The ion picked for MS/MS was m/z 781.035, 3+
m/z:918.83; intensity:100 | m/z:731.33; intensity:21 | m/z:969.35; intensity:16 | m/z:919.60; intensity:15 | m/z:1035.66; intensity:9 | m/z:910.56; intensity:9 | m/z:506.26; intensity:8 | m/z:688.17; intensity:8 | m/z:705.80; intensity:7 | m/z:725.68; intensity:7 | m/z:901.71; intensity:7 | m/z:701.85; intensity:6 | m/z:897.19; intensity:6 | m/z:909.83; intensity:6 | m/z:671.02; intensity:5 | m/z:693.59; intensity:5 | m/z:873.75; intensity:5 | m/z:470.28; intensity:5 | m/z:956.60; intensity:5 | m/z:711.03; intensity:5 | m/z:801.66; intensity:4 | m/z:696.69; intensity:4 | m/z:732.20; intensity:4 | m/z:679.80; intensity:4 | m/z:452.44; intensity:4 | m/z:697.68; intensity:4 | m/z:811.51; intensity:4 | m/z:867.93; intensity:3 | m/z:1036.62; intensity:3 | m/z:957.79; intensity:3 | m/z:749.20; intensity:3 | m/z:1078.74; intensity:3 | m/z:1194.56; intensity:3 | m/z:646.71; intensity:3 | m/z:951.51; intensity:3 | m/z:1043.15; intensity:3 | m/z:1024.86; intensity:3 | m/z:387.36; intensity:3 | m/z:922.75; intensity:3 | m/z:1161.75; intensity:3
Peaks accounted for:
1035.66  y8
918.83  y15++
969.35  y16++ +T
506.26  b5
711.03  b13++
1036.62  y8 isotope
Sequences that fit: {"SSTETPPSYN[+0.9840]QLNYNENLLR": "10%", "SSTETPPSYNQLNYNEN[+0.9840]LLR": "10%", "SSTETPPSYNQLNYN[+0.9840]ENLLR": "10%", "SSTETPPSYNQLN[+0.9840]YNENLLR": "5%"}
The site of the modification is ambiguous.

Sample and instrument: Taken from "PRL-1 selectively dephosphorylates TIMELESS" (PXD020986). In terms of species, the sample is from Drosophila melanogaster. Recorded for this sample: strain: S2; material: cells, immunoprecipitated gel band. Proteolysis was carried out with trypsin. Instrument = LTQ Orbitrap Elite; fragmentation = CID. Fragments were measured at unit resolution, so match them within 0.5 m/z.